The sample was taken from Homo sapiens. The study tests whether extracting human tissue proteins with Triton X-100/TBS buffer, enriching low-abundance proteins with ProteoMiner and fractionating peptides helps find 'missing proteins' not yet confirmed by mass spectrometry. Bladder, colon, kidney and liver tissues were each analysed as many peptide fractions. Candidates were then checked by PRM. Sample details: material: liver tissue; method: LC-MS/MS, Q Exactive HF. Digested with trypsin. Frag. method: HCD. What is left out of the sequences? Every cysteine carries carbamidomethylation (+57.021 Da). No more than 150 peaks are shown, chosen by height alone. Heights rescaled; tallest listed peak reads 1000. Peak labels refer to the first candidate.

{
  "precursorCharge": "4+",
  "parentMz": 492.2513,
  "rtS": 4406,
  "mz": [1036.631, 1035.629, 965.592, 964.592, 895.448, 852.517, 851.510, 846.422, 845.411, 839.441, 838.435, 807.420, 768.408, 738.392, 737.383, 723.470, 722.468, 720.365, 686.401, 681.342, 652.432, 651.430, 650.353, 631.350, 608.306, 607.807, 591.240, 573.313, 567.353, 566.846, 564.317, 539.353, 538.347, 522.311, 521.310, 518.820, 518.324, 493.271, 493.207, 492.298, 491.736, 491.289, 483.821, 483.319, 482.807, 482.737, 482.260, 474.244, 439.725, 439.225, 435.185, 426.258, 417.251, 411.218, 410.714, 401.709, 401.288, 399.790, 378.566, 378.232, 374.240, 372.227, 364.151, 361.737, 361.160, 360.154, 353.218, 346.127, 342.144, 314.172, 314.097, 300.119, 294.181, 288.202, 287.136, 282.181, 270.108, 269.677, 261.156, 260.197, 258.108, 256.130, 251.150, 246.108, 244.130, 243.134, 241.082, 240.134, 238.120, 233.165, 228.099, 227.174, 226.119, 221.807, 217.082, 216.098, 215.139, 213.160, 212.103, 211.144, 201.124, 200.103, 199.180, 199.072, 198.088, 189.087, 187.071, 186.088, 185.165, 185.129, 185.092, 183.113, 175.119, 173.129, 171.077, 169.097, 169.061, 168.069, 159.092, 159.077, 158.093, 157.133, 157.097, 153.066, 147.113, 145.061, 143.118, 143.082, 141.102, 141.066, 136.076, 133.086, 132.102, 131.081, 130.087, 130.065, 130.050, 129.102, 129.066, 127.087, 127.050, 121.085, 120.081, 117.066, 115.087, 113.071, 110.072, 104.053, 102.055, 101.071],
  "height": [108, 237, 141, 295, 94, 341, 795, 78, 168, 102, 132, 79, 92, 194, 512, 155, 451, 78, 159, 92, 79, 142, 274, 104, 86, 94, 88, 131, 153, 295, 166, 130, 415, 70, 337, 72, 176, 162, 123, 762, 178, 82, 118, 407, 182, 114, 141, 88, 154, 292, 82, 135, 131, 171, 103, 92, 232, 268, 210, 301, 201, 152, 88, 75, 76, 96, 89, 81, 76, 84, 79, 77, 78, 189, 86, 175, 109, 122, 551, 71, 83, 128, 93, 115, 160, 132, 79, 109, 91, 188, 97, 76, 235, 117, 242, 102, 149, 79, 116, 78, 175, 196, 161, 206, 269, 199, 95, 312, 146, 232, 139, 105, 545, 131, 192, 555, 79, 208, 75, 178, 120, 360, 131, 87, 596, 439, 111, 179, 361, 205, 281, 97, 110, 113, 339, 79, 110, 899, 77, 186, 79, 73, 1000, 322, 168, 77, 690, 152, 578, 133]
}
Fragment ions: 175.119 = y1; 288.202 = y2; 401.288 = y3; 538.347 = y4; 269.677 = y4 2+; 651.430 = y5; 722.468 = y6; 361.737 = y6 2+; 851.510 = y7; 426.258 = y7 2+; 964.592 = y8; 1035.629 = y9; 518.324 = y9 2+; 566.846 = y10 2+; 378.232 = y10 3+; 145.061 = b2; 216.098 = b3; 287.136 = b4; 158.093 = y1-NH3; 417.251 = y7-H2O 2+; 127.050 = b2-H2O; 198.088 = b3-H2O; 117.066 = a2; 238.120 = SPA-H2O internal; 256.130 = SPA internal; 258.108 = AAD internal; 282.181 = PAI internal; 314.172 = AIE internal; 346.127 = SEE internal; 482.260 = PAIEA internal; 102.055 = Imm-E; 110.072 = Imm-H; 378.566 = y10 3+ isotope; 539.353 = y4 isotope; 652.432 = y5 isotope; 723.470 = y6 isotope; 852.517 = y7 isotope; 965.592 = y8 isotope; 1036.631 = y9 isotope
Sequence: GSAADSEESPAIEAIHLLR
Chance of being right: 0.99
Molecular formula: C83H136N24O31
Calculated mass: 1964.9803 Da
Precursor error: -2.2 ppm
Matched intensity: 32%
Protein: Delta-aminolevulinic acid dehydratase (ALAD, P13716)
Observed mass: 1964.976 Da
Residues the ladder does not order: G1-S2, D5-S9